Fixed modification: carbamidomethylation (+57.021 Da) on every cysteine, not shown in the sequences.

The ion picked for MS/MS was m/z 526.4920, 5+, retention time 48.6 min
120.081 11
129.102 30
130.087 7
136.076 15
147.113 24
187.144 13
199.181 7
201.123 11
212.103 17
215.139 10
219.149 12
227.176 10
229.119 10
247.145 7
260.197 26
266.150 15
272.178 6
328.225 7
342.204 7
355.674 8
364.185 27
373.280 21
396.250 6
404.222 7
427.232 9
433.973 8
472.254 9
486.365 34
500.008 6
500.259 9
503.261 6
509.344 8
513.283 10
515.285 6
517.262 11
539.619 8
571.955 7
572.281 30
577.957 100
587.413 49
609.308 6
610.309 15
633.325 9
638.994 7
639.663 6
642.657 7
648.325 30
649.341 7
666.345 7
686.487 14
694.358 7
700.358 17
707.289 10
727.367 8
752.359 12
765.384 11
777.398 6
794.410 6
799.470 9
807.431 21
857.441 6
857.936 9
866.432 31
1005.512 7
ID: KEEKPN[Deamidated]GKIPEHDLDPNVTIILK (confidence 95%)
Modifications: deamidation on N6
Molecular formula: C117H194N30O38
Matched intensity: 60%
Backbone bonds with an ion: 12 of 22
Precursor neutral mass: 2627.424 Da
Peak identities:
577.957	b15+++
587.413	y5
486.365	y4
866.432	b15++
129.102	y1-H2O
648.325	b17+++
364.185	b6++
260.197	y2
147.113	y1
373.280	y3
212.103	int. PN
610.309	b16+++
686.487	y6
187.144	y3++
201.123	int. VT
227.176	int. II
215.139	int. TI
229.119	int. DL
513.283	b9++
727.367	b6
539.619	b14+++
355.674	b6-NH3++
328.225	int. TII
199.181	int. II-CO
130.087	y1-NH3
515.285	b4

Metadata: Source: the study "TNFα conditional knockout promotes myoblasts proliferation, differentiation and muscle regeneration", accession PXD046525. The sample comes from Mus musculus. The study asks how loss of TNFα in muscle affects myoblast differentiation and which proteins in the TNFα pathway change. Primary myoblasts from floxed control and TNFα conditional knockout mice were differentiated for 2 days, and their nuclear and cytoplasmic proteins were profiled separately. The protease here was trypsin. The measurements used Orbitrap Exploris 480 as the mass spectrometer and HCD for fragmentation.